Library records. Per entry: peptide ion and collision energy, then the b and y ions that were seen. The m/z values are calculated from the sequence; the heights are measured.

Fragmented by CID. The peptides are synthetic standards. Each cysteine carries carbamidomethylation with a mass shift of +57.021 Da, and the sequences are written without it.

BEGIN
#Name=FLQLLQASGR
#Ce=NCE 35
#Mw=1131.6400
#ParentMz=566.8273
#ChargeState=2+
175.119 (2) (y1)
232.140 (32) (y2)
259.638 (1) (y5^2)
261.160 (22) (b2)
316.180 (2) (y6^2)
319.172 (44) (y3)
389.218 (49) (b3)
390.210 (65) (y4)
436.751 (56) (y8^2)
493.293 (7) (y9^2)
502.302 (42) (b4)
518.268 (100) (y5)
615.386 (62) (b5)
631.352 (79) (y6)
743.445 (34) (b6)
744.436 (80) (y7)
814.482 (34) (b7)
872.495 (62) (y8)
901.514 (37) (b8)
958.536 (4) (b9)
985.579 (1) (y9)
END

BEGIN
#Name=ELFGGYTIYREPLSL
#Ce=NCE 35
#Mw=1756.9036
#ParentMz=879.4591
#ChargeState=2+
332.218 (2) (y3)
390.202 (3) (b3)
429.271 (49) (y4)
439.243 (1) (y7^2)
447.224 (1) (b4)
504.245 (4) (b5)
546.308 (6) (y9^2)
558.313 (24) (y5)
600.806 (1) (b10^2)
656.351 (3) (y11^2)
667.309 (20) (b6)
684.862 (3) (y12^2)
714.414 (95) (y6)
758.396 (30) (y13^2)
768.356 (13) (b7)
770.396 (87) (b13^2)
813.912 (100) (b14^2)
814.938 (14) (y14^2)
877.478 (1) (y7)
881.440 (1) (b8)
990.562 (36) (y8)
1044.504 (22) (b9)
1091.609 (62) (y9)
1200.605 (63) (b10)
1254.673 (13) (y10)
1311.694 (42) (y11)
1329.647 (92) (b11)
1368.716 (25) (y12)
1426.700 (1) (b12)
1515.784 (5) (y13)
1539.784 (9) (b13)
1626.816 (1) (b14)
END

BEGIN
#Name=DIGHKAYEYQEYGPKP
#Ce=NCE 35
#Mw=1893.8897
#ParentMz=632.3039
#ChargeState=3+
212.103 (1) (b4^2)
229.118 (7) (b2)
244.166 (2) (y2)
276.150 (1) (b5^2)
281.155 (1) (y5^2)
286.140 (1) (b3)
341.218 (2) (y3)
393.201 (2) (b7^2)
398.240 (8) (y4)
409.706 (2) (y7^2)
423.199 (4) (b4)
457.722 (35) (b8^2)
491.237 (7) (y8^2)
539.254 (18) (b9^2)
551.294 (6) (b5)
561.303 (20) (y5)
603.283 (28) (b10^2)
637.290 (1) (y10^2)
667.804 (17) (b11^2)
672.809 (4) (y11^2)
690.346 (20) (y6)
736.856 (21) (y12^2)
749.336 (10) (b12^2)
777.847 (23) (b13^2)
785.394 (5) (b7)
805.386 (9) (y13^2)
818.404 (14) (y7)
826.373 (12) (b14^2)
833.897 (100) (y14^2)
890.420 (84) (b15^2)
890.439 (84) (y15^2)
914.437 (8) (b8)
981.468 (12) (y8)
1077.500 (5) (b9)
1110.510 (2) (y9)
1205.559 (1) (b10)
1273.573 (1) (y10)
1334.601 (1) (b11)
1344.611 (2) (y11)
1472.706 (1) (y12)
1497.664 (2) (b12)
1554.686 (2) (b13)
END

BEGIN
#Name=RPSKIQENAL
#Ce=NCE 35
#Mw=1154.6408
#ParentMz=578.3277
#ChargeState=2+
203.139 (3) (y2)
254.161 (21) (b2)
291.690 (1) (b5^2)
317.182 (5) (y3)
341.193 (2) (b3)
408.235 (2) (y7^2)
420.240 (23) (b7^2)
446.225 (9) (y4)
477.262 (62) (b8^2)
500.277 (6) (y9^2)
512.780 (100) (b9^2)
574.283 (1) (y5)
582.372 (6) (b5)
687.367 (2) (y6)
710.431 (27) (b6)
815.462 (2) (y7)
839.473 (20) (b7)
902.494 (4) (y8)
953.516 (3) (b8)
999.547 (4) (y9)
1024.553 (2) (b9)
END

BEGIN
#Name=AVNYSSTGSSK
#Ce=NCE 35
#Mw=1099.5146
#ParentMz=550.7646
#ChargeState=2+
171.113 (14) (b2)
234.145 (2) (y2)
240.127 (3) (y5^2)
283.643 (1) (y6^2)
285.156 (14) (b3)
321.177 (7) (y3)
327.159 (3) (y7^2)
378.198 (10) (y4)
448.219 (26) (b4)
465.712 (49) (y9^2)
479.246 (22) (y5)
515.246 (24) (y10^2)
535.251 (25) (b5)
566.278 (21) (y6)
622.283 (2) (b6)
653.310 (67) (y7)
723.331 (6) (b7)
780.352 (2) (b8)
816.373 (26) (y8)
867.384 (4) (b9)
930.416 (100) (y9)
954.416 (3) (b10)
END

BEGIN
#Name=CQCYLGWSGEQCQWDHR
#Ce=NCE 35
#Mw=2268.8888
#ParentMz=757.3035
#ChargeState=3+
289.096 (8) (b2)
307.146 (1) (y4^2)
312.178 (9) (y2)
371.175 (1) (y5^2)
427.205 (4) (y3)
449.127 (7) (b3)
451.190 (2) (y6^2)
515.220 (3) (y7^2)
579.741 (3) (y8^2)
608.252 (9) (y9^2)
612.190 (4) (b4)
613.284 (7) (y4)
651.768 (17) (y10^2)
725.275 (10) (b5)
741.343 (4) (y5)
744.807 (7) (y11^2)
773.318 (61) (y12^2)
782.296 (2) (b6)
829.860 (44) (y13^2)
901.373 (6) (y6)
911.392 (38) (y14^2)
968.375 (4) (b7)
991.407 (100) (y15^2)
1029.432 (4) (y7)
1048.396 (3) (b16^2)
1055.407 (2) (b8)
1055.436 (2) (y16^2)
1112.429 (1) (b9)
1158.474 (2) (y8)
1215.496 (2) (y9)
1241.471 (1) (b10)
1302.528 (2) (y10)
1369.530 (1) (b11)
1488.607 (1) (y11)
1529.561 (1) (b12)
1545.629 (1) (y12)
1657.619 (1) (b13)
1658.713 (1) (y13)
END

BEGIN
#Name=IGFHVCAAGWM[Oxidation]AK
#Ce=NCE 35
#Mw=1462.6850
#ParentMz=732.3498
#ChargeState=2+
218.150 (2) (y2)
318.181 (2) (b3)
340.165 (1) (y6^2)
357.673 (1) (b6^2)
365.185 (11) (y3)
393.192 (1) (b7^2)
455.240 (22) (b4)
457.221 (4) (b9^2)
505.233 (1) (y9^2)
550.261 (2) (b10^2)
551.265 (7) (y4)
554.309 (53) (b5)
573.763 (70) (y10^2)
608.286 (28) (y5)
623.778 (7) (b11^2)
647.297 (26) (y11^2)
659.297 (7) (b12^2)
675.808 (18) (y12^2)
679.323 (22) (y6)
714.339 (41) (b6)
750.360 (16) (y7)
785.376 (15) (b7)
856.413 (21) (b8)
910.391 (100) (y8)
913.435 (9) (b9)
1009.459 (61) (y9)
1099.514 (21) (b10)
1146.518 (8) (y10)
1246.550 (12) (b11)
1293.587 (1) (y11)
1317.587 (11) (b12)
END

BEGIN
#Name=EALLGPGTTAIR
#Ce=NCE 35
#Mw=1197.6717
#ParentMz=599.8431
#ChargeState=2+
175.119 (1) (y1)
201.087 (5) (b2)
288.203 (3) (y2)
314.171 (18) (b3)
358.208 (4) (y7^2)
359.240 (3) (y3)
386.719 (3) (y8^2)
427.255 (15) (b4)
443.261 (10) (y9^2)
460.288 (6) (y4)
484.277 (17) (b5)
499.803 (14) (y10^2)
535.322 (2) (y11^2)
561.336 (3) (y5)
581.329 (13) (b6)
618.357 (2) (y6)
638.351 (1) (b7)
715.410 (56) (y7)
739.398 (2) (b8)
772.431 (100) (y8)
840.446 (1) (b9)
885.515 (24) (y9)
911.483 (2) (b10)
998.599 (2) (y10)
1024.567 (3) (b11)
1069.636 (1) (y11)
END

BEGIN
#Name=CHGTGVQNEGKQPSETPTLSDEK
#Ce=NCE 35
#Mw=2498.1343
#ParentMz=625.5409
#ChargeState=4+
257.097 (1) (b5^2)
276.155 (10) (y2)
296.153 (2) (y5^2)
298.097 (6) (b2)
306.632 (3) (b6^2)
355.118 (2) (b3)
370.661 (22) (b7^2)
390.177 (2) (b11^3)
391.182 (5) (y3)
395.203 (56) (y7^2)
427.682 (6) (b8^2)
432.863 (3) (b12^3)
445.727 (18) (y8^2)
456.166 (3) (b4)
465.214 (5) (b13^3)
478.214 (14) (y4)
487.247 (2) (y13^3)
492.204 (63) (b9^2)
494.225 (10) (b14^3)
506.254 (3) (y14^3)
510.248 (8) (y9^2)
513.187 (6) (b5)
520.714 (5) (b10^2)
537.239 (20) (b15^3)
549.269 (7) (y15^3)
553.764 (6) (y10^2)
570.922 (100) (b16^3)
584.762 (10) (b11^2)
587.283 (20) (y16^3)
591.298 (9) (y5)
602.291 (18) (y11^2)
603.272 (29) (b17^3)
612.256 (53) (b6)
648.791 (23) (b12^2)
662.992 (3) (y18^3)
666.320 (2) (y12^2)
674.650 (5) (b19^3)
681.999 (2) (y19^3)
692.346 (8) (y6)
697.318 (5) (b13^2)
703.660 (3) (b20^3)
730.367 (11) (y13^2)
734.689 (6) (y21^3)
740.314 (26) (b7)
740.833 (26) (b14^2)
758.878 (39) (y14^2)
780.375 (4) (y22^3)
785.017 (7) (b22^3)
789.399 (77) (y7)
805.355 (37) (b15^2)
823.399 (11) (y15^2)
854.357 (4) (b8)
855.879 (61) (b16^2)
880.421 (32) (y16^2)
890.447 (10) (y8)
904.405 (2) (b17^2)
944.450 (2) (y17^2)
954.929 (3) (b18^2)
983.400 (2) (b9)
993.984 (1) (y18^2)
1011.471 (1) (b19^2)
1019.489 (8) (y9)
1022.495 (1) (y19^2)
1040.421 (1) (b10)
1073.019 (2) (y20^2)
1101.530 (1) (y21^2)
1106.521 (1) (y10)
1112.500 (1) (b21^2)
END

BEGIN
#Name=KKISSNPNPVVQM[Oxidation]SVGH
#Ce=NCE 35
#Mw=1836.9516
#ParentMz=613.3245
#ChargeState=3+
200.103 (1) (y4^2)
213.098 (4) (y2)
229.160 (1) (b4^2)
257.197 (1) (b2)
272.676 (1) (b5^2)
273.621 (1) (y5^2)
312.167 (2) (y3)
370.281 (4) (b3)
387.184 (10) (y7^2)
399.199 (9) (y4)
457.313 (2) (b4)
533.306 (2) (b10^2)
542.266 (2) (y10^2)
544.345 (4) (b5)
546.234 (17) (y5)
590.793 (38) (y11^2)
646.870 (15) (b12^2)
658.388 (33) (b6)
674.293 (29) (y6)
691.330 (1) (y13^2)
720.387 (9) (b13^2)
734.846 (4) (y14^2)
755.441 (6) (b7)
773.361 (100) (y7)
791.388 (5) (y15^2)
813.438 (15) (b15^2)
841.948 (12) (b16^2)
855.436 (8) (y16^2)
869.484 (46) (b8)
872.429 (10) (y8)
966.537 (1) (b9)
969.482 (76) (y9)
1065.605 (4) (b10)
1083.525 (2) (y10)
1164.674 (2) (b11)
1180.578 (1) (y11)
1292.732 (1) (b12)
1294.621 (1) (y12)
1439.767 (1) (b13)
END

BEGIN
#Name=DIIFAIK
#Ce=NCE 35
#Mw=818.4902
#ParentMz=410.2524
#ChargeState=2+
147.113 (1) (y1)
229.118 (35) (b2)
260.197 (2) (y2)
296.197 (1) (y5^2)
331.234 (2) (y3)
342.202 (7) (b3)
352.739 (1) (y6^2)
478.302 (15) (y4)
489.271 (1) (b4)
560.308 (1) (b5)
591.386 (100) (y5)
673.392 (2) (b6)
704.471 (1) (y6)
END